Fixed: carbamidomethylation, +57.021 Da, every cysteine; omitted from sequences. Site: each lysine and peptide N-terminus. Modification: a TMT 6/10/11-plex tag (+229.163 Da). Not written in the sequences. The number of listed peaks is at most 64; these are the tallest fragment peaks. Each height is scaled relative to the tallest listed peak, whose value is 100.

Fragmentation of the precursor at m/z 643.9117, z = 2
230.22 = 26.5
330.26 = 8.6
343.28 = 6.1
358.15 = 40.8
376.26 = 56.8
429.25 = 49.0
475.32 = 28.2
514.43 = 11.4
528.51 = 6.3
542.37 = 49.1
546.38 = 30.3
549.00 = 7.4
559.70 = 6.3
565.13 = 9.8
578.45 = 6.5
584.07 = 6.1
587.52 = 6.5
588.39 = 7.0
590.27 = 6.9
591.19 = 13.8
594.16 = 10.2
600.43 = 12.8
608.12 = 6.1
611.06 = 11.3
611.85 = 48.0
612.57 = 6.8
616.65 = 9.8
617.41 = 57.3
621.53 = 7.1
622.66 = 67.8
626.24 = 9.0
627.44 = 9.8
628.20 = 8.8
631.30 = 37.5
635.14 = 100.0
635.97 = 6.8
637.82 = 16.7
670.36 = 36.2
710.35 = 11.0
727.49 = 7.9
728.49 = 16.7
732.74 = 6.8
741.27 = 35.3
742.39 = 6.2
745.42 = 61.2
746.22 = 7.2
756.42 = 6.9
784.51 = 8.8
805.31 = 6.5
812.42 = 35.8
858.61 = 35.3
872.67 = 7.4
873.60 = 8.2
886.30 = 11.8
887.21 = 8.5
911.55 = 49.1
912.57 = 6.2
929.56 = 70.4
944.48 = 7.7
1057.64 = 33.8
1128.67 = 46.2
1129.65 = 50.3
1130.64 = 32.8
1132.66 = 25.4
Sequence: QAIQAAVK
Probability: 99%
Mods: only the fixed ones
Monoisotopic mass: 1285.8124 Da
Backbone bonds with an ion: 7 of 7
Observed mass: 1285.809 Da
Specificity: one end was not made by the enzyme
Fragment ions:
376.26 → y1
475.32 → y2
546.38 → y3
617.41 → y4
745.42 → y5
858.61 → y6
929.56 → y7
358.15 → b1
429.25 → b2
542.37 → b3
670.36 → b4
812.42 → b6
911.55 → b7
600.43 → y4-NH3
727.49 → y5-H2O
728.49 → y5-NH3
330.26 → a1
514.43 → a3
784.51 → a6
635.14 → p-H2O++

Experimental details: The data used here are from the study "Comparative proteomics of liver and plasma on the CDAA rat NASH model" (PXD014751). The sample is from Rattus norvegicus. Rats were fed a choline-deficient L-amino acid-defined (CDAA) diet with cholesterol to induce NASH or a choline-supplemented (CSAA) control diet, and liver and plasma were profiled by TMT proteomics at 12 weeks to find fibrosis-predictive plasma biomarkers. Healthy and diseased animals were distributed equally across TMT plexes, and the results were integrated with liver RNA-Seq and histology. Sample conditions: strain: Han Wistar (RjHan:WI); time: 12 weeks on diet; diet: CDAA and CSAA animals mixed in one TMT plex. The digestion used trypsin. The peptide ions were fragmented by CID; the mass spectrometer was Orbitrap Fusion Lumos. Fragment tolerance: 0.5 m/z.